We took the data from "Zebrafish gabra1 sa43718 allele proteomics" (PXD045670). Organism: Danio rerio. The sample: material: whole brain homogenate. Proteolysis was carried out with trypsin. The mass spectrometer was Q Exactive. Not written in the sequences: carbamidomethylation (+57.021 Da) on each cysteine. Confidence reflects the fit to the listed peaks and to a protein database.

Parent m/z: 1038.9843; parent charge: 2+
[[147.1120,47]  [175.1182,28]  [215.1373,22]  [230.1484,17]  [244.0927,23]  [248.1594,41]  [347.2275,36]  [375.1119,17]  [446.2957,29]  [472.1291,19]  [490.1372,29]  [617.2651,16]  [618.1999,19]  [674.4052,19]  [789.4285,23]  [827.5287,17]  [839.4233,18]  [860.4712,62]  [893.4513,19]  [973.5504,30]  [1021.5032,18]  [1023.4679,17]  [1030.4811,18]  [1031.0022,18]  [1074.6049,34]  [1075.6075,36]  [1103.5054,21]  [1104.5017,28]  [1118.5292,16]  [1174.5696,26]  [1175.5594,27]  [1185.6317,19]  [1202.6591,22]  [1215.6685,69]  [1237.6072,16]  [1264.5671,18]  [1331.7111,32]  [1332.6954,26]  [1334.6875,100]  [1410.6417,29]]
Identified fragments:
y1 +K 147.11
y2 +T 248.16
y3 +V 347.23
y4 +V 446.30
y6 +DL 674.41
y7 +D 789.43
y8 +A 860.47
y9 +I 973.55
y10 +T 1074.60
y11 +Q 1202.66
y12 +E 1331.71
b4 375.11
b5 +D 490.14
b6 +Q 618.20
y2-H2O 230.15
y11-NH3 1185.63
b5-H2O 472.13
internal TI 215.14
internal DQ 244.09
y10 iso1 1075.61
Top candidate: SGDDDQQEQTIADDLVVTK
Probability: 99%
Modifications: none
Theoretical neutral mass: 2075.9495 Da
Precursor error: +2.2 ppm
Intensity explained: 51%
Protein's organism: Danio rerio
Measured neutral mass: 2075.954 Da
Order taken from the database: S1-D4, D14-L15